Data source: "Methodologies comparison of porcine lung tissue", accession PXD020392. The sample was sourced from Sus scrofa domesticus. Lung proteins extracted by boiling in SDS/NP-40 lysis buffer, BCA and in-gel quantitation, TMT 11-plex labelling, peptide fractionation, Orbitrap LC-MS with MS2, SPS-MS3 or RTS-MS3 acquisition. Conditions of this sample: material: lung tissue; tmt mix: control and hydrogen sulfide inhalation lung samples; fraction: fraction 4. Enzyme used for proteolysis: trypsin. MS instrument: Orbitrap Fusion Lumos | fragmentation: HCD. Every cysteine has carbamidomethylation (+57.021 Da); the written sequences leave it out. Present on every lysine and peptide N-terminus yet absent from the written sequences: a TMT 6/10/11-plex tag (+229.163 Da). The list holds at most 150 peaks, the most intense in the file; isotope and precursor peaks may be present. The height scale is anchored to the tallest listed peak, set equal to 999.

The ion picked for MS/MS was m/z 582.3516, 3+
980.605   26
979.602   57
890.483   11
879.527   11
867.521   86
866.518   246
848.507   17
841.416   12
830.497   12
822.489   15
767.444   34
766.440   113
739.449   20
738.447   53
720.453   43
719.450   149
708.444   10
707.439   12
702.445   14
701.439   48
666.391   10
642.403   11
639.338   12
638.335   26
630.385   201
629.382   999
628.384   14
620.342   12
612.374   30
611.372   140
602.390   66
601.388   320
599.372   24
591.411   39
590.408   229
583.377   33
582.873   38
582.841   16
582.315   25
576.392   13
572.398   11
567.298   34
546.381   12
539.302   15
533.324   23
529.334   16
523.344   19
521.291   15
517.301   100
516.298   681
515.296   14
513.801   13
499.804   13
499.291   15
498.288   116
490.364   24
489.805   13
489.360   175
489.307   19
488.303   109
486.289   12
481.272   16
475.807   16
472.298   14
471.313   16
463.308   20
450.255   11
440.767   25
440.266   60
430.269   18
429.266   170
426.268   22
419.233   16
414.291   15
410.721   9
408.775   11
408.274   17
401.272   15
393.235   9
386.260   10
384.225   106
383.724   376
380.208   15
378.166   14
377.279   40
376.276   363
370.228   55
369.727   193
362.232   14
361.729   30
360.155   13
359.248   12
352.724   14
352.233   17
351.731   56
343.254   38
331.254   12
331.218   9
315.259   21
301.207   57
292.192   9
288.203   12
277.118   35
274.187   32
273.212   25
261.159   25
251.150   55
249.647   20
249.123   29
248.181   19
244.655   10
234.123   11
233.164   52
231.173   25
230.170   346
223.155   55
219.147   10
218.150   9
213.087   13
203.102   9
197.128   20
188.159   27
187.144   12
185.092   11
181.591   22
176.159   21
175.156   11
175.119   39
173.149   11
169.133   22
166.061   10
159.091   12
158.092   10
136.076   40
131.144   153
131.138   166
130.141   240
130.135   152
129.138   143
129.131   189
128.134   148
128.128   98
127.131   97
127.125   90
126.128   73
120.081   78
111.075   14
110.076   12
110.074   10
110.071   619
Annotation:
y(1)	376.28
y(2)	489.36
y(3)	590.41
y(4)	719.45
y(5)	866.52
y(6)	979.60
b(1)	301.21
b(2)	429.27
b(3)	516.30
b(4)	629.38
b(5)	766.44
b(5)^2+	383.72
b(6)	879.53
b(6)^2+	440.27
b(7)^2+	513.80
y(1)-17	359.25
y(3)-18	572.40
y(4)-18	701.44
y(5)-18	848.51
b(3)-18	498.29
b(4)-18	611.37
a(1)	273.21
a(2)	401.27
a(3)	488.30
a(4)	601.39
a(5)	738.45
internal LH-28	223.16
internal LF-28	233.16
internal FE-28	249.12
internal LH	251.15
internal LF	261.16
internal FE	277.12
internal FET-18	360.16
internal FET	378.17
Imm-H	110.07
Imm-F	120.08
intact tag	230.17
tag reporter	126.13
tag reporter	127.13
tag reporter	127.13
tag reporter	128.13
tag reporter	128.13
tag reporter	129.13
tag reporter	129.14
tag reporter	130.14
tag reporter	130.14
tag reporter	131.14
tag reporter	131.14
Imm-H isotope	111.08
intact tag isotope	231.17
y(1) isotope	377.28
b(5)^2+ isotope	384.23
b(2) isotope	430.27
b(6)^2+ isotope	440.77
a(3) isotope	489.31
y(2) isotope	490.36
b(3)-18 isotope	499.29
b(3) isotope	517.30
y(3) isotope	591.41
a(4) isotope	602.39
b(4)-18 isotope	612.37
b(4) isotope	630.39
y(4)-18 isotope	702.45
y(4) isotope	720.45
a(5) isotope	739.45
b(5) isotope	767.44
y(5) isotope	867.52
y(6) isotope	980.61
Match: AQSLHLFETLK, 99%
Mass error: +2.3 ppm; Matched intensity: 84%; Bonds covered: 10 of 10; Precursor neutral mass: 1744.033 Da; Order not shown by the fragments: none